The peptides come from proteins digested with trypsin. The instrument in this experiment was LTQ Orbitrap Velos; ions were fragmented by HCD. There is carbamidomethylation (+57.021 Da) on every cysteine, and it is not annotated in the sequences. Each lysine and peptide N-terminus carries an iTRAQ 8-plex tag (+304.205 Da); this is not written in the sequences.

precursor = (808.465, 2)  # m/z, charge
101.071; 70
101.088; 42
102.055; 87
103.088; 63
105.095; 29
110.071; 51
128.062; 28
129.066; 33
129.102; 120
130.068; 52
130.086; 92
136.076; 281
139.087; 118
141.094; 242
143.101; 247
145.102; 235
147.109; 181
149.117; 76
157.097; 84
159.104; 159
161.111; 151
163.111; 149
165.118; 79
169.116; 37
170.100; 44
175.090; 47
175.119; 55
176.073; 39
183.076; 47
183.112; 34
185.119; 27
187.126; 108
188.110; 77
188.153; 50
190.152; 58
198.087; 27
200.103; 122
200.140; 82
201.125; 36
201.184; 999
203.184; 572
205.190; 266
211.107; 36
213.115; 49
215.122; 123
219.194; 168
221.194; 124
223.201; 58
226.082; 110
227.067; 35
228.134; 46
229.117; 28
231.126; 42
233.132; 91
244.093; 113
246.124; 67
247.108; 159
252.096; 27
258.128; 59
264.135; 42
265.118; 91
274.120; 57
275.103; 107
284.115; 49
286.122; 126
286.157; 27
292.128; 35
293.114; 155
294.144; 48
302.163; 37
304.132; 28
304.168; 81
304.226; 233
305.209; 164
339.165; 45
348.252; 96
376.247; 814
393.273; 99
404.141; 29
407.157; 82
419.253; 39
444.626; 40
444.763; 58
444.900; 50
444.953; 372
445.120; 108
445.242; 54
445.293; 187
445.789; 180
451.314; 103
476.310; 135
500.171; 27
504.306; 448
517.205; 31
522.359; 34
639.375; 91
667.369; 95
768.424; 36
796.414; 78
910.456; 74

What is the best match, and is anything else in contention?
1. AQYENIAAK (99%)

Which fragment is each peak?
451.314: y1 +K
522.359: y2 +A
376.247: b1 +A
504.306: b2 +Q
667.369: b3 +Y
796.414: b4 +E
910.456: b5 +N
348.252: a1
476.310: a2
639.375: a3
768.424: a4
101.071: immonium Q
102.055: immonium E
136.076: immonium Y
305.209: intact tag

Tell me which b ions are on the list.
b1, b2, b3, b4 and b5.

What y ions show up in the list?
y1 and y2.